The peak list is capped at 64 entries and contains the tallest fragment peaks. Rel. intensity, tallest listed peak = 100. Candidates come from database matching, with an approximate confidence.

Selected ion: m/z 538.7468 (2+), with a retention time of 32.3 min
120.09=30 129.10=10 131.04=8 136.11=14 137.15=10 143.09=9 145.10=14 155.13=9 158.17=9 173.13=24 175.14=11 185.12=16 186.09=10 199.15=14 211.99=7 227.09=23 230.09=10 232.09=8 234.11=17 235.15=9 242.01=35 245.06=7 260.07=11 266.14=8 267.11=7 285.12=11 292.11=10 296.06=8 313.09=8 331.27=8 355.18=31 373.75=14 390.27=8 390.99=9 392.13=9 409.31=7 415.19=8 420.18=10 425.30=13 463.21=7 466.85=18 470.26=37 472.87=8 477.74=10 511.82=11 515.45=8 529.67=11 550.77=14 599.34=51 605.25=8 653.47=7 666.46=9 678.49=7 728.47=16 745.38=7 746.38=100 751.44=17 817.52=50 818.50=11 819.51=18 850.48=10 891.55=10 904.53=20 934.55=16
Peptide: DGSAFEDGLR(+10) 99%
Modifications: a heavy SILAC label on R10
Molecular formula: C38[13C]6H67N9[15N]4O18
Share of listed intensity explained: 51%
Bond coverage: 7 of 9
Protein match: Double-stranded RNA-specific adenosine deaminase (ADAR, P55265)
Residues: 1087-1096
Species: Homo sapiens
Measured neutral mass: 1075.479 Da
Annotated peaks: immonium F at 120.09 | a2 at 145.10 | b2-H2O at 155.13 | b2 at 173.13 | y1 at 185.12 | a3 at 232.09 | b3-H2O at 242.01 | b3 at 260.07 | b4-H2O at 313.09 | b4 at 331.27 | y3 at 355.18 | y6^2+ at 373.75 | y7^2+ at 409.31 | y4 at 470.26 | precursor-H2O^2+ at 529.67 | y5 at 599.34 | y6 at 746.38 | y7 at 817.52 | y7 M+1 at 818.50 | y8 at 904.53

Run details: Sample species: Homo sapiens. Sample details: strain: HEK293 Flp-In T-REx; material: whole cell lysate; medium: SILAC DMEM high glucose with 10% dialyzed FBS; time: 72 h after siRNA transfection; silac mix: TRABD siRNA versus non-targeting siRNA. The enzyme used for digestion was trypsin. Instrument: Orbitrap Ascend (fragmentation by HCD). Expect fragment mass errors of up to 0.5 m/z.